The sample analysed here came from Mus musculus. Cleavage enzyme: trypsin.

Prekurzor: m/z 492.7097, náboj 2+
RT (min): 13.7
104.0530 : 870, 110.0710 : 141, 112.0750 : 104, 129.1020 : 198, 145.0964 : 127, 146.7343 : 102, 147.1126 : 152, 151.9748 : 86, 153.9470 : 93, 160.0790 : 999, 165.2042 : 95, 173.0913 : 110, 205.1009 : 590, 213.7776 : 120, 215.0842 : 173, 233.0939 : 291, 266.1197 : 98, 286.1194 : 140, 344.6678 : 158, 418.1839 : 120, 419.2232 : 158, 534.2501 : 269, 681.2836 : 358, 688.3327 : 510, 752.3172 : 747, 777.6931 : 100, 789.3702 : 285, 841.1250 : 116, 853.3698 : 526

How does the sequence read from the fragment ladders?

The precursor, m/z 492.7097 with charge state 2+, has neutral mass 983.405 Da.

The y series goes from the C-terminus, and its starting value is water plus a proton (19.018):
y1 147.1126: +128.0948 = K
y(n) 419.2232: +272.1106 = a stretch that the mass alone does not identify
y(n) 534.2501: +115.0269 = D
y(n) 681.2836: +147.0335 = M(+15.99)
y(n) 752.3172: +71.0336 = A
y(n) 853.3698: +101.0526 = T
What is left from the last y ion to MH+: 131.04 = M

What the steps support is MTAM(ox)D<272.1106>K; they leave the rest open.

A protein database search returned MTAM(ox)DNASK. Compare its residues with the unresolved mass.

272.1106 Da is NAS, whose residues add up to 272.112.
The whole peptide comes to 983.405 Da, against 983.405 measured.

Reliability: 99%
Assignments: 104.0530 immonium M | 129.1020 y(1)-H2O+ | 145.0964 int(TA-CO) | 147.1126 y(1)+ | 173.0913 int(TA) | 205.1009 a(2)+ | 215.0842 b(2)-H2O+ | 233.0939 b(2)+ | 286.1194 b(3)-H2O+ | 418.1839 y(8)-H2O++ | 419.2232 y(4)+ | 534.2501 y(5)+ | 681.2836 y(6)+ | 752.3172 y(7)+ | 789.3702 y(8)-CH4SO+ | 853.3698 y(8)+